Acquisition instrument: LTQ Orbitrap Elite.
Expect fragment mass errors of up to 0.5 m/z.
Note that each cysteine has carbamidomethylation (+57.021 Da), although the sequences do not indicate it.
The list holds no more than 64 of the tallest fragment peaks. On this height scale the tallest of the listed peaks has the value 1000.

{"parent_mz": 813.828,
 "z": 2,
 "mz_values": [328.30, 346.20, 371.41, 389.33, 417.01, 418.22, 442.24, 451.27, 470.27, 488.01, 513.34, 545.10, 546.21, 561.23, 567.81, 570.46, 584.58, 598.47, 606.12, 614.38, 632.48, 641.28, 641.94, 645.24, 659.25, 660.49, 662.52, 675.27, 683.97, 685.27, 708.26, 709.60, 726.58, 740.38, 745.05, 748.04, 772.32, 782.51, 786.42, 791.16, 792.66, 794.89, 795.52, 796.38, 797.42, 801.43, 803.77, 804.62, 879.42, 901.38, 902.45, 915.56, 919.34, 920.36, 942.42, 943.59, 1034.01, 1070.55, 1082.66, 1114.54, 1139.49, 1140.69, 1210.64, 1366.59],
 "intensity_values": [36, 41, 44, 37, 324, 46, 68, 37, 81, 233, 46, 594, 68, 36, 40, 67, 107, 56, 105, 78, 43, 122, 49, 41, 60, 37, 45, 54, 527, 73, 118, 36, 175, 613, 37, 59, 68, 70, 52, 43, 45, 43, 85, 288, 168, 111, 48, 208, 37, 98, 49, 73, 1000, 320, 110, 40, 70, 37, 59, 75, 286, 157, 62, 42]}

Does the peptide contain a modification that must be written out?
Yes, the peptide bears ammonia loss on the N-terminus.

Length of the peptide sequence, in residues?
A total of 15 residues.

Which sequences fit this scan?
(-17.03)-CSDAAGYPHATHDLE
Probability correct: 0.99
Also possible: none found

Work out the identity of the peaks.
- b3, 346.20
- b4, 417.01
- b5-H2O, 470.27
- b5, 488.01
- y4, 513.34
- b6, 545.10
- b6 M+1, 546.21
- y10++, 570.46
- y11++, 606.12
- y5, 614.38
- y12++, 641.28
- b13++, 683.97
- y6, 685.27
- b7, 708.26
- b14++, 740.38
- precursor-H2O++, 804.62
- y8-H2O, 901.38
- y8-H2O M+1, 902.45
- y8, 919.34
- y8 M+1, 920.36
- b9, 942.42
- b9 M+1, 943.59
- b11, 1114.54
- y10, 1139.49
- y11, 1210.64
- b13, 1366.59